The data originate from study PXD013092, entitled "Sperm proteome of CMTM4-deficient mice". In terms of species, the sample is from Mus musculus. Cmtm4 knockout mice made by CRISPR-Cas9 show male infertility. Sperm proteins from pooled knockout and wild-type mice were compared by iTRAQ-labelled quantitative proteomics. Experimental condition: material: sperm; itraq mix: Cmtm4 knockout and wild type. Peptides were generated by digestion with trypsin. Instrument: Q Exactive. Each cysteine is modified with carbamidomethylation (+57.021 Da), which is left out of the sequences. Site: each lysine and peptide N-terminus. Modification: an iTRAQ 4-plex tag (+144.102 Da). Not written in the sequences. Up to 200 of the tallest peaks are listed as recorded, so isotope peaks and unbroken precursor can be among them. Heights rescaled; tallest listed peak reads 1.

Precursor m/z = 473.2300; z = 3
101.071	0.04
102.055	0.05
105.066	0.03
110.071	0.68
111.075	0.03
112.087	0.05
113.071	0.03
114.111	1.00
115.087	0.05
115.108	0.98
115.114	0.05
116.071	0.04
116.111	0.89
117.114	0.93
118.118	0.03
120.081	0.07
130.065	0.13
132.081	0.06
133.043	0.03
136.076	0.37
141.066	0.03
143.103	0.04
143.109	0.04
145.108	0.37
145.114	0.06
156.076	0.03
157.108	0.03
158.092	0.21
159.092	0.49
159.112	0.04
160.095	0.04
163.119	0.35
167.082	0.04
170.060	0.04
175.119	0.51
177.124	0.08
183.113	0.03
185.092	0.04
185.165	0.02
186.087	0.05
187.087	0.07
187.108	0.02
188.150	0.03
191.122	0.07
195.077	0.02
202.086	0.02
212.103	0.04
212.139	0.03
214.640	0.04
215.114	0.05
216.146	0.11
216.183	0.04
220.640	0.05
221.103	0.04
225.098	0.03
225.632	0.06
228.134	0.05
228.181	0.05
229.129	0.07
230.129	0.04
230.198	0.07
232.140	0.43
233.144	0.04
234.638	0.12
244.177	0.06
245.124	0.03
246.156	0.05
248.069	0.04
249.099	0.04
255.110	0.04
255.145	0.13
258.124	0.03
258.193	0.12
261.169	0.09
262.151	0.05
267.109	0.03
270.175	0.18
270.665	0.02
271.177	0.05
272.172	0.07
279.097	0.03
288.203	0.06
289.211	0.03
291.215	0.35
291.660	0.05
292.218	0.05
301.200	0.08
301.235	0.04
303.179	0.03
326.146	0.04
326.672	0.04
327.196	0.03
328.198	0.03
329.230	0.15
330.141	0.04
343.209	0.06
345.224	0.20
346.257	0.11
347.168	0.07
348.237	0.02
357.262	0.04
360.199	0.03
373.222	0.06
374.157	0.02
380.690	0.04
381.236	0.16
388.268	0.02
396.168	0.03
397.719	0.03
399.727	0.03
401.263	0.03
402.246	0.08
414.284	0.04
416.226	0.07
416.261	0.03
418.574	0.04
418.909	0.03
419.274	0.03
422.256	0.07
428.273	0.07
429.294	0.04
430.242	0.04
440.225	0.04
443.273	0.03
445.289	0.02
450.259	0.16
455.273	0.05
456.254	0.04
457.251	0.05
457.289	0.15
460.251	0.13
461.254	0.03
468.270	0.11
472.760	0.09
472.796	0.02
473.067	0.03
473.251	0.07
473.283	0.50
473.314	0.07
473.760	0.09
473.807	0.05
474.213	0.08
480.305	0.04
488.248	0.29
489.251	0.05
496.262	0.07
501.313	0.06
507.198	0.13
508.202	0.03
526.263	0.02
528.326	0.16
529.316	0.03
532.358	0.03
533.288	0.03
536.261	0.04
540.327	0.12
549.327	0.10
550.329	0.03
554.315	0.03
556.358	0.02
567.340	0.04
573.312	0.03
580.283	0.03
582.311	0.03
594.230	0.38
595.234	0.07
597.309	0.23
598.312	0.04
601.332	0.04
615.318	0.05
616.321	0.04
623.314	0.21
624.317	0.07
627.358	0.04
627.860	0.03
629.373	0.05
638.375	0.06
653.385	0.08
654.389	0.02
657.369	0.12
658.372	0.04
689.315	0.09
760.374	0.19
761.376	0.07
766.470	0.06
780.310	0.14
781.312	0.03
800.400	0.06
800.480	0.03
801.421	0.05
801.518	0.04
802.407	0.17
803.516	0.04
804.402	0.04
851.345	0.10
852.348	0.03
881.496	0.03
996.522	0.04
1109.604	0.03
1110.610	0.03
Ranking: {"VHSVAWSCDGR": "99%"}
PTMs: only the fixed ones | Formula: C57[13C]3H92N19[15N]O18S | Explained intensity: 46% | Backbone bonds with an ion: 10 of 10 | Species: Mus musculus
Fragment ions:
imm(H) 110.071
imm(H) isotope 111.075
imm(R-NH3) 112.087
reporter ion 114.111
reporter ion 115.108
reporter ion 115.114
reporter ion 116.111
reporter ion 117.114
reporter ion isotope 118.118
imm(C(cam)) 133.043
tag ion 145.108
y1-H2O 157.108
y1-NH3 158.092
imm(W) 159.092
imm(W) isotope 160.095
y1 175.119
b2++ 191.122
y2-NH3 215.114
a1 216.183
b3-H2O++ 225.632
y2 232.140
y2 isotope 233.144
b3++ 234.638
b1 244.177
y3-NH3 330.141
y3 347.168
b2 381.236
b3-H2O 450.259
b3 468.270
y4 507.198
y4 isotope 508.202
b8++ 536.261
b4-H2O 549.327
b4-H2O isotope 550.329
b4 567.340
y5 594.230
y5 isotope 595.234
b5 638.375
y6 780.310
y6 isotope 781.312
y7 851.345
y7 isotope 852.348